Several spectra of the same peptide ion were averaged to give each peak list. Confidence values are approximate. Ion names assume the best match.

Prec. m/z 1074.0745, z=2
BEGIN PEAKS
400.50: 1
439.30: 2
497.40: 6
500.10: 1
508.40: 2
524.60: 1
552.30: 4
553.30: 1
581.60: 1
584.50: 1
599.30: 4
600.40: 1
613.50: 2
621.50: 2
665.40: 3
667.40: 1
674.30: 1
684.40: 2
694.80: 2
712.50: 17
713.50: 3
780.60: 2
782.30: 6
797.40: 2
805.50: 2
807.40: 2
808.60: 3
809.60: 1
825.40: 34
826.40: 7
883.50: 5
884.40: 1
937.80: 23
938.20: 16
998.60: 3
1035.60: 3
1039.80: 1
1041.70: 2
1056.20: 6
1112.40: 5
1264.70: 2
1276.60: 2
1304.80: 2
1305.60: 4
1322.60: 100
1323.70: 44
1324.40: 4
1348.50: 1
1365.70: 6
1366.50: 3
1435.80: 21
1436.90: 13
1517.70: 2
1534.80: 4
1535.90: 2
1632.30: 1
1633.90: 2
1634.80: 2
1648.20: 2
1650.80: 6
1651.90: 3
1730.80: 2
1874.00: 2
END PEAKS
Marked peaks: 497.40 -> y5 | 613.50 -> y12^2 | 684.40 -> a6 | 712.50 -> b6 | 713.50 -> b6 isotope | 782.30 -> y8 | 797.40 -> a7 | 807.40 -> b7-18 | 825.40 -> b7 | 826.40 -> b7 isotope | 883.50 -> y9 | 884.40 -> y9 isotope | 937.80 -> y18^2 | 998.60 -> y10 | 1035.60 -> b9 | 1112.40 -> y11 | 1264.70 -> b11 | 1304.80 -> y13-18 | 1305.60 -> y13-17 | 1322.60 -> y13 | 1323.70 -> y13 isotope | 1365.70 -> b12 | 1366.50 -> b12 isotope | 1435.80 -> y14 | 1436.90 -> y14 isotope | 1517.70 -> y15-17 | 1534.80 -> y15 | 1535.90 -> y15 isotope | 1650.80 -> b15 | 1651.90 -> b15 isotope | 1730.80 -> b16-17
Matches:
1) LC[Carbamidomethyl]PELVIPLNDTPTSPPGVK	99%
Backbone bonds with an ion: 10 of 19
Source protein: Queuine tRNA-ribosyltransferase accessory subunit 2 (qtr2, O14096)
Residues: 132-151
Protein's organism: Schizosaccharomyces pombe
Order not fixed by the main ion series: L1-C2, P3-L5, P13-S15, P16-K20

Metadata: The sample is from Schizosaccharomyces pombe. The fragments were produced by CID. The fragment scans are low resolution (about ±0.5 m/z).